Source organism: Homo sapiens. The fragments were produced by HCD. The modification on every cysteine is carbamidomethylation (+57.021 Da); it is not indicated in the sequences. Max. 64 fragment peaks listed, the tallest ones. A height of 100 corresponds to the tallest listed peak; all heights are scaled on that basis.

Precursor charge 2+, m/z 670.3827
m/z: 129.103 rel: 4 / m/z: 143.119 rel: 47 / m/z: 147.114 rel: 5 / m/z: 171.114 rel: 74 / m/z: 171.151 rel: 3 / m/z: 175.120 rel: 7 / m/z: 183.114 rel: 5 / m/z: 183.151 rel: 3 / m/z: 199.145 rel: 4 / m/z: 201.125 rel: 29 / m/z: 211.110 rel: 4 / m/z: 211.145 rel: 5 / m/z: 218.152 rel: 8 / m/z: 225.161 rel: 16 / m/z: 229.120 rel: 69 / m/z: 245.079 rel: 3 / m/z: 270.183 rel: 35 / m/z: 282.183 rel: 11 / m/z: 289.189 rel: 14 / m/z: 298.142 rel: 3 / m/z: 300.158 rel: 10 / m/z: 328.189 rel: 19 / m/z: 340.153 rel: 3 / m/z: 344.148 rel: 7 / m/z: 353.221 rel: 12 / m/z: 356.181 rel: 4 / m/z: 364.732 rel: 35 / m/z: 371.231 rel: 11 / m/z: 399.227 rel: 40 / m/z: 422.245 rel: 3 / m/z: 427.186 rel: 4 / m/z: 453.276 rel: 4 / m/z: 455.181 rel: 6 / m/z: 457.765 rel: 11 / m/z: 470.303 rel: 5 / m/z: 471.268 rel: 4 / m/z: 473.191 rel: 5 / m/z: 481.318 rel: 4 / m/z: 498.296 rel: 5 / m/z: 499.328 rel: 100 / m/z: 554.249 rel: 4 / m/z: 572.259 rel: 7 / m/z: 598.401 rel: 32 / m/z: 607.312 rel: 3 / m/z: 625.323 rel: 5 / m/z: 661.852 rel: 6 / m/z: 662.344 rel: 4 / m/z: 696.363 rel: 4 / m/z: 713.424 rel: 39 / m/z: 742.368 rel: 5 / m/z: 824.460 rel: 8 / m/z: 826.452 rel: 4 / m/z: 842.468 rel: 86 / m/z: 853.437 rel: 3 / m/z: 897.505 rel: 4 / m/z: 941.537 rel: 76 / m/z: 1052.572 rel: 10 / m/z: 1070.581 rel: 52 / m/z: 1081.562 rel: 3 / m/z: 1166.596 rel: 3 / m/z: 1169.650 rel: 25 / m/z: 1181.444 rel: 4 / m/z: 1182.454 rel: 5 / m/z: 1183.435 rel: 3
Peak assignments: 147.11 = y1 +K, 218.15 = y2 +A, 289.19 = y3 +A, 499.33 = y5 +PL, 598.40 = y6 +V, 713.42 = y7 +D, 842.47 = y8 +E, 941.54 = y9 +V, 471.27 = y9^2, 1070.58 = y10 +E, 1169.65 = y11 +V, 171.11 = b2 +AV, 270.18 = b3 +V, 399.23 = b4 +E, 498.30 = b5 +V, 742.37 = b7 +ED, 129.10 = y1-18, 201.13 = y2-17, 824.46 = y8-18, 1052.57 = y10-18, 143.12 = a2, 371.23 = a4, 470.30 = a5, 171.15 = int. VV-28, 183.15 = int. PL-28, 199.15 = int. VV, 211.11 = int. VE-18, 211.15 = int. PL, 229.12 = int. VE, 245.08 = int. ED, 282.18 = int. PLA, 328.19 = int. VVE, 344.15 = int. VED, 353.22 = int. PLAA, 473.19 = int. EVED
Peptide call: AVVEVEDVPLAAK
Confidence: 99%
Formula: C60H102N14O20
Cleavages seen: 10 of 12
Observed mass: 1338.751 Da
Stretches of unproven order: A1-V2, P9-L10